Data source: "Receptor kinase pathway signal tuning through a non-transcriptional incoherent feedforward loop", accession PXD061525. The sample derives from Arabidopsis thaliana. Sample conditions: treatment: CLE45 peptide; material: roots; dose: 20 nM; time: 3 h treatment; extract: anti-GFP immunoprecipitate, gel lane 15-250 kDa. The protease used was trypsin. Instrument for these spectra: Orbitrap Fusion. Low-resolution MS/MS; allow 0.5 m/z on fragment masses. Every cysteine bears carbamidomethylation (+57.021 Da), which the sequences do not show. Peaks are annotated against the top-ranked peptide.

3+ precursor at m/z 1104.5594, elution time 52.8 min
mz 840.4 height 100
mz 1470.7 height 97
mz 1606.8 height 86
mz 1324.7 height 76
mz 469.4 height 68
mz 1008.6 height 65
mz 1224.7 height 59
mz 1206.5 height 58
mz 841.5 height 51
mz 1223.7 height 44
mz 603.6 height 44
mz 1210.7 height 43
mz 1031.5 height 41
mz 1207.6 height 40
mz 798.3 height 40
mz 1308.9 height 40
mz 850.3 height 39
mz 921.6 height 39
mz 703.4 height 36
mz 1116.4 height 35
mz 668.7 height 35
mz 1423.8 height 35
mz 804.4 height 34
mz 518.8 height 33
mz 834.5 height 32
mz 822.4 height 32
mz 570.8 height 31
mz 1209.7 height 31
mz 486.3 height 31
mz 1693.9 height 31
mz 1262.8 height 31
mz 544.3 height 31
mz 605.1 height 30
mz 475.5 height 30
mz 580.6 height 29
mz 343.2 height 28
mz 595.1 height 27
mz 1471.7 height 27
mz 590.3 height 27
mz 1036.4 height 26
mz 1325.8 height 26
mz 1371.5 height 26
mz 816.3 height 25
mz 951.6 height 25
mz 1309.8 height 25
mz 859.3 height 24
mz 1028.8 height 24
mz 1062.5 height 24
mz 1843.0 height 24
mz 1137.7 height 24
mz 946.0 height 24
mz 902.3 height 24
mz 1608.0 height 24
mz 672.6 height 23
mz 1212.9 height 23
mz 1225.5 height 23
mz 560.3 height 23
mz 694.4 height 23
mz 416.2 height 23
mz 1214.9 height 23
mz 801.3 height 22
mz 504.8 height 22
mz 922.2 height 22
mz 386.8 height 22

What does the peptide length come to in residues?
It contains 30 residues.

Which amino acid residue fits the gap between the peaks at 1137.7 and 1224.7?
It works out to 87.0, which fits serine (S) (residue mass 87.0).

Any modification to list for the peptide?
No, nothing to report.

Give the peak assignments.
840.4 [b7], 1470.7 [b13], 1324.7 [y12], 469.4 [b8 2+], 1008.6 [y9], 1224.7 [b11], 841.5 [b7 iso1], 1223.7 [y11], 921.6 [y17 2+], 1423.8 [y13], 804.4 [y7], 518.8 [b9 2+], 822.4 [b7-H2O], 544.3 [y5], 343.2 [y3], 1471.7 [b13 iso1], 1325.8 [y12 iso1], 951.6 [y8], 1137.7 [b10], 1225.5 [b11 iso1], 504.8 [y9 2+]

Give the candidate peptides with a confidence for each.
HPEFTIDPVTSFVPSSFVTSQGFFLSNPVK - almost certain, 99%

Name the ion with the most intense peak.
m/z 840.4 is labelled b7, which refers to the first 7 residues (HPEFTID), charge 1+.

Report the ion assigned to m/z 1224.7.
m/z 1224.7 is b11: the first 11 residues (HPEFTIDPVTS), charge 1+.

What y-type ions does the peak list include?
y3, y5, y7, y8, y9, y11, y12, y13 and y17.